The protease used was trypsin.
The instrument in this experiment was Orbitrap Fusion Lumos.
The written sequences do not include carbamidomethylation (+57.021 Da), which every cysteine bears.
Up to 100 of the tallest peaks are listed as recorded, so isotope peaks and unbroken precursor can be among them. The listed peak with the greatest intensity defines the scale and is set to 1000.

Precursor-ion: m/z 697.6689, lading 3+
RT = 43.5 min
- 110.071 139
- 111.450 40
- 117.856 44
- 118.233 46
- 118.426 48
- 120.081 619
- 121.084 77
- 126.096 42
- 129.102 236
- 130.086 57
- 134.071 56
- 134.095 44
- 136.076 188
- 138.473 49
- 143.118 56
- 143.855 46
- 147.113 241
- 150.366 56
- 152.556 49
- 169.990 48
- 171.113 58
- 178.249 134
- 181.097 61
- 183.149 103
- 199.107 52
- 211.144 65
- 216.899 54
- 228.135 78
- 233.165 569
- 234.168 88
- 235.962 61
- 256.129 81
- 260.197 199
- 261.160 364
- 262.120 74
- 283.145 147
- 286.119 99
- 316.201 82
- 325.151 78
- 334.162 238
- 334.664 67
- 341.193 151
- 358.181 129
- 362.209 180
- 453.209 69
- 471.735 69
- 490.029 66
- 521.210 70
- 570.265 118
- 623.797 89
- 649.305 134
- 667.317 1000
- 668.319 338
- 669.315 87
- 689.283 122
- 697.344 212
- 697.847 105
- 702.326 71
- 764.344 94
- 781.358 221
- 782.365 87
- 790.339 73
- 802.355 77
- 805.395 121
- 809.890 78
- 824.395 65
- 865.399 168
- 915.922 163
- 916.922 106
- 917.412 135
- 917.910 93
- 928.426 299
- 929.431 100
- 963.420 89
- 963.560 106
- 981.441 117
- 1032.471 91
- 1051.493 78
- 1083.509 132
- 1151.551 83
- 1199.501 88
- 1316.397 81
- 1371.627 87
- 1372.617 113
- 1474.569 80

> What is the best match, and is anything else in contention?
FLTPLM[Oxidation]SEN[Deamidated]IFNPGGDHGK
Chance of being right: 90%
Close rivals: none

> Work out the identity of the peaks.
imm. H (110.071); imm. F (120.081); imm. F isotope (121.084); y1-H2O (129.102); y1-NH3 (130.086); y1 (147.113); int(TP-CO) (171.113); int(TP-H2O) (181.097); int(PL-CO) (183.149); int(TP) (199.107); int(PL) (211.144); a2 (233.165); a2 isotope (234.168); b2 (261.160); int(FN) (262.120); y7^2+ (334.162); y7^2+ isotope (334.664); y3 (341.193); int(PLM[Oxidation]) (358.181); b3 (362.209); int(PGGDHG) (521.210); y6 (570.265); y7-H2O (649.305); y7 (667.317); y7 isotope (668.319); int(PLM[Oxidation]SEN[Deamidated]) (689.283); y8 (781.358); y8 isotope (782.365); y16^2+ (865.399); y17^2+ (915.922); y9 (928.426); y9 isotope (929.431); b9-H2O (1032.471); y13 (1372.617)

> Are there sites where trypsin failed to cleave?
No.

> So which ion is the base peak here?
The peak at m/z 667.317 is y7: the last 7 residues (PGGDHGK), charge 1+.

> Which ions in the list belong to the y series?
y1, y3, y6, y7, y8, y9, y13, y16 and y17.